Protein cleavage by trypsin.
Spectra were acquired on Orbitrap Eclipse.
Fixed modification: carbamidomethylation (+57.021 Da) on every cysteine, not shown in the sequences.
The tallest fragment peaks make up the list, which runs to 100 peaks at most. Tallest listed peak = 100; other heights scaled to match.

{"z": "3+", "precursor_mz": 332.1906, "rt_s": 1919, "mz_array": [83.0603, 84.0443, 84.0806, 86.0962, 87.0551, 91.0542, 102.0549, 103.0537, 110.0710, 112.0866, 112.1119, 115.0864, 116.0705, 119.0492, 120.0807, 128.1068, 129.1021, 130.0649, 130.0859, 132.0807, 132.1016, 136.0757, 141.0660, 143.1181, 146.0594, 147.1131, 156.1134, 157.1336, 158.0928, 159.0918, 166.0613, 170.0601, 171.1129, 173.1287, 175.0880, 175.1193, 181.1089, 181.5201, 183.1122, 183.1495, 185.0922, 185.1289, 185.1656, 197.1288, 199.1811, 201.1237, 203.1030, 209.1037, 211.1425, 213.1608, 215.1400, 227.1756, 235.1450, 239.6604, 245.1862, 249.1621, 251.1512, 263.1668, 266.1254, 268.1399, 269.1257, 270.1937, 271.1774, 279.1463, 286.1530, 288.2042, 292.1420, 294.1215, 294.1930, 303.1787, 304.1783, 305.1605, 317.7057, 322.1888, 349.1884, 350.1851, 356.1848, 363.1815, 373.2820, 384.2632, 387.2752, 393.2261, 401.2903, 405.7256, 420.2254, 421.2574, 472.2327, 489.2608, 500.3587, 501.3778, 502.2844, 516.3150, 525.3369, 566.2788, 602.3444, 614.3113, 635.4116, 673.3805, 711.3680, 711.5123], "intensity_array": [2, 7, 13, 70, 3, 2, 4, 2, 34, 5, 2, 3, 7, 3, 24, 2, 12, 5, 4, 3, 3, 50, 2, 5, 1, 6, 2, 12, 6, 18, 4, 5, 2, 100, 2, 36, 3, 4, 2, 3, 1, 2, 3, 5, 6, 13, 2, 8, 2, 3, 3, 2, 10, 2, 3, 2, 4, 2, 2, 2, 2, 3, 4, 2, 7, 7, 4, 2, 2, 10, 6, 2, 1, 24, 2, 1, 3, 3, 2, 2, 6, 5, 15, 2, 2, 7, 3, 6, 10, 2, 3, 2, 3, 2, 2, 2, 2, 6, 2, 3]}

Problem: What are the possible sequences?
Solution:
#1 AIHAIWQR - 99%

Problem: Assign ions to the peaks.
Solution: imm. L/I = 86.0962, y1 = 175.1193, imm. H = 110.0710, b3 = 322.1888, imm. W = 159.0918, a2 = 157.1336, y2 = 303.1787, y2-NH3 = 286.1530, imm. Q-NH3 = 84.0443, y1-NH3 = 158.0928, b3-H2O = 304.1783, y5 = 673.3805, y3 = 489.2608, b4 = 393.2261, imm. R-NH3 = 112.0866, y3-NH3 = 472.2327, b2 = 185.1289, y6^2 = 405.7256, y4 = 602.3444, a3 = 294.1930

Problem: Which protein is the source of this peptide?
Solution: Mitochondrial carrier superfamily protein (TGME49_242460, A0A125YHX8), residues 295 to 302.

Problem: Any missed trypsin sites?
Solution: None present.